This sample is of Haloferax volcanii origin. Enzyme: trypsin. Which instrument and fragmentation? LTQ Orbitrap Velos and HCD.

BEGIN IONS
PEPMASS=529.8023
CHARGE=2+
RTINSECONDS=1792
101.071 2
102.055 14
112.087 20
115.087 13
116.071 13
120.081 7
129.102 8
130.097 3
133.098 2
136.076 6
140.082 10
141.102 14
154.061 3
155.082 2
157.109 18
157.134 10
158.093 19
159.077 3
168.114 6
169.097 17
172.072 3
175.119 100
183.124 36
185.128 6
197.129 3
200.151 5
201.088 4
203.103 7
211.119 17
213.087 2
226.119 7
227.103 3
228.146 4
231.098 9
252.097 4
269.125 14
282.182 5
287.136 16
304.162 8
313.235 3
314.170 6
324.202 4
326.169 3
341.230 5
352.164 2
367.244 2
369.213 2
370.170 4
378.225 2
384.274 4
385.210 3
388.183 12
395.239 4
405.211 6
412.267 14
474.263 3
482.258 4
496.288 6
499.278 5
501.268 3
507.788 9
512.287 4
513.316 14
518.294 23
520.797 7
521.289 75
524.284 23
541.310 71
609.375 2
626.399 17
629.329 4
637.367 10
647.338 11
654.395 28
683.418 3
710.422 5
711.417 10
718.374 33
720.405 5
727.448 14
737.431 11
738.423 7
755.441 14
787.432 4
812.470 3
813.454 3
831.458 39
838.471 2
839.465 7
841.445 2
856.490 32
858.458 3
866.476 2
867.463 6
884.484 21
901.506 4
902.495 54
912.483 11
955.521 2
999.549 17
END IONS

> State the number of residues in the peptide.
Residue count: 9.

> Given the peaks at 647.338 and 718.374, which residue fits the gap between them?
The distance between the peaks is 71.036, which fits the residue mass of alanine (A), 71.037.

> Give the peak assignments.
y1 +R = 175.119 | y2 +E = 304.162 | y3 +T = 405.211 | y4 +L = 518.294 | y5 +E = 647.338 | y6 +A = 718.374 | y7 +L = 831.458 | y8 +A = 902.495 | b2 +RA = 228.146 | b3 +L = 341.230 | b4 +A = 412.267 | b5 +E = 541.310 | b6 +L = 654.395 | b7 +T = 755.441 | b7^2 = 378.225 | b8 +E = 884.484 | y1-H2O = 157.109 | y1-NH3 = 158.093 | y2-NH3 = 287.136 | y3-NH3 = 388.183 | y4-NH3 = 501.268 | y5-H2O = 629.329 | y7-H2O = 813.454 | b2-NH3 = 211.119 | b3-NH3 = 324.202 | b4-NH3 = 395.239 | b5-NH3 = 524.284 | b6-NH3 = 637.367 | b7-H2O = 737.431 | b7-NH3 = 738.423 | b8-H2O = 866.476 | b8-NH3 = 867.463 | a2 = 200.151 | a3 = 313.235 | a4 = 384.274 | a5 = 513.316 | a6 = 626.399 | a7 = 727.448 | a8 = 856.490 | precursor-H2O^2 = 520.797 | precursor-NH3^2 = 521.289 | internal-AL-CO = 157.134 | internal-AL = 185.128 | internal-AE = 201.088 | internal-TE-CO = 203.103 | internal-TE-H2O = 213.087 | internal-TE = 231.098 | internal-LAE = 314.170 | internal-ALAE = 385.210 | immonium E = 102.055 | immonium R-NH3 = 112.087

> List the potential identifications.
1. RALAELTER | confident, 99%

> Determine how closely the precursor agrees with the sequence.
m/z (calc) = 529.8013; error = +1.9 ppm.

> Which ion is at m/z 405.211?
m/z 405.211: y3, the last 3 residues (TER), charge 1+.